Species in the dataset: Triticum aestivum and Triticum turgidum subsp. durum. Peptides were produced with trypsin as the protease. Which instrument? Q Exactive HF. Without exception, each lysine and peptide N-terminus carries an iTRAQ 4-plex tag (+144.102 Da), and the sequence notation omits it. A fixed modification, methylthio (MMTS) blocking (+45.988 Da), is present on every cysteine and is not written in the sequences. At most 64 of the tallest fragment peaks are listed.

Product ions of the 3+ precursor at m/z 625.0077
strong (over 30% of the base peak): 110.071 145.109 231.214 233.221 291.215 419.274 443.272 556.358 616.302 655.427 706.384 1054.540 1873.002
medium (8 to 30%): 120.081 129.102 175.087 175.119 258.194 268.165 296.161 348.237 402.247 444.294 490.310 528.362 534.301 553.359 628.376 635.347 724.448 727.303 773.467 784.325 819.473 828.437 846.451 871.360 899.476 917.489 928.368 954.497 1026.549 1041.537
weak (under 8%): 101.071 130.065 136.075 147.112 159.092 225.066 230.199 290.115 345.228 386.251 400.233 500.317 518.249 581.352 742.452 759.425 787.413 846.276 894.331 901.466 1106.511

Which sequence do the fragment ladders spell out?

The precursor m/z of 625.0077 at charge 3+ translates to a neutral mass of 1872.001 Da.

y series read C-terminus first; origin at water plus a proton (19.018):
y1 291.215: +272.197 = K(+144.10)
y2 348.237: +57.022 = G
y3 419.274: +71.037 = A
y4 534.301: +115.027 = D
y5 635.347: +101.046 = T
y6 706.384: +71.037 = A
y7 819.473: +113.089 = L/I
What remains between the final y ion and the whole peptide (MH+)? 1053.54 = a gap (residues unknown)

Start at 1.007 (a proton) and follow the b series from the N-terminus:
b1 258.194: +257.187 = L/I with the terminal +144.10
b3 500.317: +242.123 = a gap, perhaps E + L/I
b4 628.376: +128.059 = Q
b5 759.425: +131.049 = M
b6 846.451: +87.026 = S
b7 917.489: +71.038 = A
b8 1054.540: +137.051 = H

The steps fix L[242.123 Da]QMSAHLATDAGK, where a mass stands for residues that they leave open. Read L as L or I.

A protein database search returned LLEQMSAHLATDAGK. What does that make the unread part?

LE weighs 242.127, for the gap of 242.123.
Total: 1872.002 Da calculated, 1872.001 Da from the precursor.

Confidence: almost certain
Peak labels:
110.07	Imm-H
291.22	y1
706.38	y6
145.11	cleaved tag
419.27	y3
1873.00	precursor
1054.54	b8
635.35	y5
899.48	b7-H2O
819.47	y7
1026.55	a8
628.38	b4
917.49	b7
348.24	y2
402.25	y3-NH3
258.19	b1
846.45	b6
534.30	y4
828.44	b6-H2O
500.32	b3
230.20	a1
759.43	b5
101.07	Imm-Q
290.12	internal MSA